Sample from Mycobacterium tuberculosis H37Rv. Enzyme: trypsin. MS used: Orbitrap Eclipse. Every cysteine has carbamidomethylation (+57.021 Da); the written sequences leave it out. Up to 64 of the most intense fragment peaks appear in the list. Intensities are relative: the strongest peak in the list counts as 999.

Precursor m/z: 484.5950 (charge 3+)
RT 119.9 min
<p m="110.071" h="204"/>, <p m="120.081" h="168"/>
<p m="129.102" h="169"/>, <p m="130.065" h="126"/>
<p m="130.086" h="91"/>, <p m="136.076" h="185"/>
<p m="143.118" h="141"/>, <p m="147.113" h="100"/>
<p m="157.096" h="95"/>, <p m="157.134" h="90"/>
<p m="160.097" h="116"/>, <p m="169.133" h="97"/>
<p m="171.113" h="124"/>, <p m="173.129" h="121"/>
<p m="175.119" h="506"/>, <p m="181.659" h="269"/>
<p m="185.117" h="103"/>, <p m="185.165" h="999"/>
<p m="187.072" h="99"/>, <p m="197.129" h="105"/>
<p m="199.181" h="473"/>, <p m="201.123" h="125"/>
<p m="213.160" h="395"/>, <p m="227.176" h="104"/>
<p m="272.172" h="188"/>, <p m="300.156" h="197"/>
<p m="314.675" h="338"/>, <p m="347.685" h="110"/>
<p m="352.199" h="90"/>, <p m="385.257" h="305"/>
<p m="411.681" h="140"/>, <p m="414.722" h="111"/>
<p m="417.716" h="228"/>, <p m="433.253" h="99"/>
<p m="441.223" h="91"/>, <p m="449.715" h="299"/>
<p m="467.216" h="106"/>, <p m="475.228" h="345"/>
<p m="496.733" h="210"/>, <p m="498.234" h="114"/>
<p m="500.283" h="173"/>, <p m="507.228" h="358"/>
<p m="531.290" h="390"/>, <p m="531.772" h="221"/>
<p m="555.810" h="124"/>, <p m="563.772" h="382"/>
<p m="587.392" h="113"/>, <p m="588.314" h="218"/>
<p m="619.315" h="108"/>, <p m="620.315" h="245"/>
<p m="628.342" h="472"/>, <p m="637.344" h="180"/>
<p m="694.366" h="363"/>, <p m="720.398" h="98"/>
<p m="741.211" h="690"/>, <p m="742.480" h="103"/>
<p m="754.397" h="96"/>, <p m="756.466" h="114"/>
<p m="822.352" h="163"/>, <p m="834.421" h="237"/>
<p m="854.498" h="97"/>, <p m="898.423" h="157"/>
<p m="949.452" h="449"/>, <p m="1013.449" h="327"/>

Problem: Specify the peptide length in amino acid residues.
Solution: A total of 13 residues.

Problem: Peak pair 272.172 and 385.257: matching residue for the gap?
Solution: The separation is 113.085, consistent with leucine or isoleucine (L/I) at residue mass 113.084.

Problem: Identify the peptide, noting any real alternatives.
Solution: LVLIDGM[Oxidation]GHDLPR (secure)

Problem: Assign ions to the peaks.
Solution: 110.071 Imm-H; 175.119 y1; 185.165 a2; 213.160 b2; 272.172 y2; 347.685 y6++; 385.257 y3; 417.716 y8-CH4SO++; 449.715 y8++; 475.228 y9-CH4SO++; 500.283 y4; 507.228 y9++; 531.772 y10-CH4SO++; 563.772 y10++; 588.314 y11-CH4SO++; 620.315 y11++; 637.344 y5; 694.366 y6; 834.421 y8-CH4SO; 898.423 y8; 949.452 y9-CH4SO; 1013.449 y9

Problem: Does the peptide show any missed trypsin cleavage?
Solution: No.

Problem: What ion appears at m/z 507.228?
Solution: The peak at m/z 507.228 belongs to y9++, i.e. the last 9 residues (DGMGHDLPR), charge 2+.

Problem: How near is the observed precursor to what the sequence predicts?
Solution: m/z calculated: 484.5940. Resulting error: +2.0 ppm.

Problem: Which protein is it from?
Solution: Probable lipase/esterase LipG (lipG, P96935), residues 271 to 283.